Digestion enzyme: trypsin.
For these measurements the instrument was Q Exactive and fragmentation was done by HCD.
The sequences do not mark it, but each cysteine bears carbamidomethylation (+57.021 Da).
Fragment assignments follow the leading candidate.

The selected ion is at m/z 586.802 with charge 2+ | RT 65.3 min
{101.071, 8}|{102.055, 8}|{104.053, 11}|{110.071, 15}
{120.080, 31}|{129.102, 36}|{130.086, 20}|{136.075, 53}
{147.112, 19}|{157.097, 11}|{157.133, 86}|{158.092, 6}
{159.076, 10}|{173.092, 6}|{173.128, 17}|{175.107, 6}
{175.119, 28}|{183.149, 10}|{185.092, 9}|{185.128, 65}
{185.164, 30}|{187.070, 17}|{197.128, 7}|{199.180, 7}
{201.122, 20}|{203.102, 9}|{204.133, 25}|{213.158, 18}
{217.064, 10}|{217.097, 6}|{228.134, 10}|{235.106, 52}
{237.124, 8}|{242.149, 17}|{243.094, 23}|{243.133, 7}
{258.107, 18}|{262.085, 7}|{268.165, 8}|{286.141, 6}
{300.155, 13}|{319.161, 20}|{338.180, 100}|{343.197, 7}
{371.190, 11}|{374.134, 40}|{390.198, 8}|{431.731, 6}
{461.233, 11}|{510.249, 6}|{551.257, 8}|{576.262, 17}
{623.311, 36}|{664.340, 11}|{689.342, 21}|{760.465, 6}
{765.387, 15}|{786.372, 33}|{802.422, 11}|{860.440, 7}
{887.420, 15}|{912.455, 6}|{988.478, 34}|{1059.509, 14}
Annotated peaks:
ion	m/z
y1 +R	175.119
y2 +Y	338.180
y5 +GLD	623.311
y6 +Y	786.372
y7 +T	887.420
y8 +T	988.478
y9 +A	1059.509
b2 +IA	185.128
y1-NH3	158.092
b3-H2O	268.165
a2	157.133
immonium Y	136.075
Match: IATTYGLDYR
Probability: 99%
Modified residues: none; Monoisotopic mass: 1171.5873 Da; Intensity explained: 39%; Observed mass: 1171.589 Da